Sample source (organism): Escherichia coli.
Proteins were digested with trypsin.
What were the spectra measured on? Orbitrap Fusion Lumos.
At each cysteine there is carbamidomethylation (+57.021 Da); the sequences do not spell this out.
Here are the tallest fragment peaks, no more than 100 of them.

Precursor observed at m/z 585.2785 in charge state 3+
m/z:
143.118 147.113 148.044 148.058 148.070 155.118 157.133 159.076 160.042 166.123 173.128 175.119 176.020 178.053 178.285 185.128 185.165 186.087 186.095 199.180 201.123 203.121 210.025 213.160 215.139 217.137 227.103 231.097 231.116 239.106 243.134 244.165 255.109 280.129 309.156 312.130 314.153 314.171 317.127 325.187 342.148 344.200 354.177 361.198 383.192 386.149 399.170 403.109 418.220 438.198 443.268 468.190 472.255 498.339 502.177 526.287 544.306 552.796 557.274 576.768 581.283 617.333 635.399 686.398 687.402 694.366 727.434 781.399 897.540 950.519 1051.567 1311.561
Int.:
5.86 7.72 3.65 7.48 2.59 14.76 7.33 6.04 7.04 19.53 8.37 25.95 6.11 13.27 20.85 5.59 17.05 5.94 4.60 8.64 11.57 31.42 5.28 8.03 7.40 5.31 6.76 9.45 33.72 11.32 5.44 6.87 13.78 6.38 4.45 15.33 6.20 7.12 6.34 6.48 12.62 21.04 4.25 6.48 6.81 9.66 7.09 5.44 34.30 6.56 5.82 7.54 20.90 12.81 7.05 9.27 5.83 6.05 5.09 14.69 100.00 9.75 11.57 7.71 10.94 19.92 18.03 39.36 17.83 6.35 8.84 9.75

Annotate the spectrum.
y1 +R at 175.12 | y2 +W at 361.20 | y3 +G at 418.22 | y4 +Y at 581.28 | y5 +I at 694.37 | y6 +S at 781.40 | y11 at 1311.56 | b2 +VM at 231.12 | b3 +I at 344.20 | b4 +V at 443.27 | a2 at 203.12 | internal-GDDD at 403.11

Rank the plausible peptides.
1) VMIVGDDDQSIYGWR [almost certain]

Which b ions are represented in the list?
b2, b3 and b4.